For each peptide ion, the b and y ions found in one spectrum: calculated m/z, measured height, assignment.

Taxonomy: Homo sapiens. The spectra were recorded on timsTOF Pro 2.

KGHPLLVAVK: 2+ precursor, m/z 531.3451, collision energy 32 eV
416.287, Intensität 559 y4
642.455, Intensität 527 y6
646.404, Intensität 1000 b6
739.508, Intensität 1000 y7
745.472, Intensität 570 b7
816.509, Intensität 548 b8
915.577, Intensität 280 b9

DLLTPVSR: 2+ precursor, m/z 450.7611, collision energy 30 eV
262.151, Intensität 658 y2
342.202, Intensität 479 b3
361.219, Intensität 77 y3
443.250, Intensität 1000 b4
540.303, Intensität 915 b5
559.320, Intensität 530 y5
639.371, Intensität 684 b6
672.404, Intensität 735 y6

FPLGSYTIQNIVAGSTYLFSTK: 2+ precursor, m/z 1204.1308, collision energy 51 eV
245.128, Intensität 154 b2
358.213, Intensität 1000 b3
482.261, Intensität 615 y4
502.266, Intensität 217 b5
595.345, Intensität 581 y5
758.408, Intensität 238 y6
766.377, Intensität 665 b7
859.456, Intensität 420 y7
879.461, Intensität 497 b8
1003.509, Intensität 350 y9
1007.520, Intensität 413 b9
1074.547, Intensität 399 y10
1173.615, Intensität 587 y11
1234.647, Intensität 77 b11
1286.699, Intensität 461 y12

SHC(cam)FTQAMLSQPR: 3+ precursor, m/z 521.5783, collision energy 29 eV
272.172, Intensität 321 y2
366.197, Intensität 385 y6++
381.155, Intensität 254 b6++
385.129, Intensität 391 b3
400.230, Intensität 350 y3
416.674, Intensität 399 b7++
482.194, Intensität 260 b8++
487.262, Intensität 1000 y4
532.197, Intensität 318 b4
582.252, Intensität 137 b10++
600.346, Intensität 665 y5
633.245, Intensität 283 b5
669.818, Intensität 26 y11++
731.387, Intensität 362 y6
761.304, Intensität 332 b6
802.424, Intensität 286 y7
832.341, Intensität 257 b7
930.483, Intensität 73 y8
963.381, Intensität 184 b8
1031.530, Intensität 230 y9
1338.629, Intensität 26 y11
1388.609, Intensität 26 b12

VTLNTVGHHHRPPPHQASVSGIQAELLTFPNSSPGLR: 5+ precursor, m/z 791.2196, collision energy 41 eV
442.277, Intensität 196 y4
529.298, Intensität 320 b5
529.309, Intensität 276 y5
616.341, Intensität 200 y6
626.837, Intensität 1000 b11++
730.384, Intensität 273 y7
827.437, Intensität 236 y8
959.506, Intensität 120 b9
974.505, Intensität 196 y9
984.009, Intensität 407 b18++
1033.543, Intensität 294 b19++
1072.571, Intensität 178 y21++
1075.553, Intensität 273 y10
1105.570, Intensität 316 b21++
1188.637, Intensität 160 y11
1252.666, Intensität 196 b11
1253.656, Intensität 218 y24++

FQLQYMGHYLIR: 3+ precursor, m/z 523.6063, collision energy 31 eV
276.134, Intensität 662 b2
351.208, Intensität 607 y5++
379.719, Intensität 517 y6++
389.218, Intensität 552 b3
401.287, Intensität 552 y3
445.239, Intensität 1000 y7++
526.771, Intensität 186 y8++
564.350, Intensität 497 y4
590.800, Intensität 407 y9++
647.342, Intensität 476 y10++
701.409, Intensität 359 y5
711.372, Intensität 689 y11++
758.431, Intensität 469 y6
889.471, Intensität 352 y7
1052.535, Intensität 531 y8
1180.593, Intensität 427 y9

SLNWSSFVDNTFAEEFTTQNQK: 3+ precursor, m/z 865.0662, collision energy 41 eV
315.166, Intensität 316 b3
360.188, Intensität 252 y6++
389.214, Intensität 461 y3
501.246, Intensität 206 b4
517.273, Intensität 200 y4
562.765, Intensität 397 y9++
588.278, Intensität 306 b5
618.321, Intensität 361 y5
671.817, Intensität 248 y11++
675.310, Intensität 235 b6
719.368, Intensität 277 y6
722.341, Intensität 197 y12++
822.378, Intensität 242 b7
866.437, Intensität 1000 y7
886.410, Intensität 148 y15++
921.446, Intensität 526 b8
959.945, Intensität 158 y16++
995.479, Intensität 71 y8
1036.473, Intensität 110 b9
1124.522, Intensität 184 y9
1140.016, Intensität 61 y19++
1150.516, Intensität 316 b10
1195.559, Intensität 200 y10
1251.564, Intensität 290 b11
1253.580, Intensität 132 y21++
1342.627, Intensität 187 y11

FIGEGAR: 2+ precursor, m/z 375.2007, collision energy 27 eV
303.178, Intensität 468 y3
432.220, Intensität 468 y4
489.242, Intensität 572 y5
575.282, Intensität 121 b6
602.326, Intensität 1000 y6

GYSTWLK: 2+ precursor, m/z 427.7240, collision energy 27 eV
260.197, Intensität 330 y2
308.124, Intensität 435 b3
446.276, Intensität 330 y3
547.324, Intensität 536 y4
634.356, Intensität 1000 y5
797.419, Intensität 220 y6

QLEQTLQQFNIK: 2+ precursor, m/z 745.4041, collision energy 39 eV
260.197, Intensität 104 y2
371.193, Intensität 264 b3
374.240, Intensität 394 y3
499.251, Intensität 174 b4
521.308, Intensität 197 y4
649.367, Intensität 127 y5
713.383, Intensität 249 b6
777.425, Intensität 1000 y6
841.441, Intensität 181 b7
890.509, Intensität 119 y7
991.557, Intensität 326 y8
1116.568, Intensität 73 b9
1119.616, Intensität 135 y9
1248.658, Intensität 166 y10